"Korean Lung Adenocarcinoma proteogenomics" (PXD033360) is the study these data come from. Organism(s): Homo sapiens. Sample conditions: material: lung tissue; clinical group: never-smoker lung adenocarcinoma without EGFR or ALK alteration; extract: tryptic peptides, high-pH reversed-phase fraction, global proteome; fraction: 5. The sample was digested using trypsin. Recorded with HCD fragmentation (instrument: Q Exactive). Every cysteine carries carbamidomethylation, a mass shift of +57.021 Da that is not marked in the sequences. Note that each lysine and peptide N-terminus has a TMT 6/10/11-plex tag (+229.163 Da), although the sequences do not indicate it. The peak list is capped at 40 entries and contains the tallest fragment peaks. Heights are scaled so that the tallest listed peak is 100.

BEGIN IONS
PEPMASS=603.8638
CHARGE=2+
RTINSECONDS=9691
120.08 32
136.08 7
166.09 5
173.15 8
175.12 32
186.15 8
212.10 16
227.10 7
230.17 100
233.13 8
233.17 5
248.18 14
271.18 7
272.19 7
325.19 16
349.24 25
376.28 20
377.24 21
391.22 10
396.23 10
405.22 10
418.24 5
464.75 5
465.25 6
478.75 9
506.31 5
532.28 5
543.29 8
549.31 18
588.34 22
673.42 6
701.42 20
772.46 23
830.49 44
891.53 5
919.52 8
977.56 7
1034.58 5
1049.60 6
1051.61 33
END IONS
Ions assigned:
175.12  y(1)+ +R
506.31  y(4)+ +AFI
830.49  y(7)+ +PNL
377.24  b(1)+ +F
588.34  b(3)+ +PN
701.42  b(4)+ +L
772.46  b(5)+ +A
919.52  b(6)+ +F
271.18  y(2)-NH3+
418.24  y(3)-NH3+
349.24  a(1)+
673.42  a(4)+
891.53  a(6)+
212.10  int(PN)
325.19  int(PNL)
396.23  int(PNLA)
543.29  int(PNLAF)
120.08  immonium F
230.17  intact tag
Top hit: FPNLAFIR, 99%
Modified residues: only the fixed ones; Chemical formula: C56[13C]4H92N13[15N]O12; Precursor mass error: +0.6 ppm; Share of listed intensity explained: 67%; Bonds covered: 6 of 7; From protein: Prolargin (PRELP, P51888); Position in protein: 265-272; Neutral mass: 1205.713 Da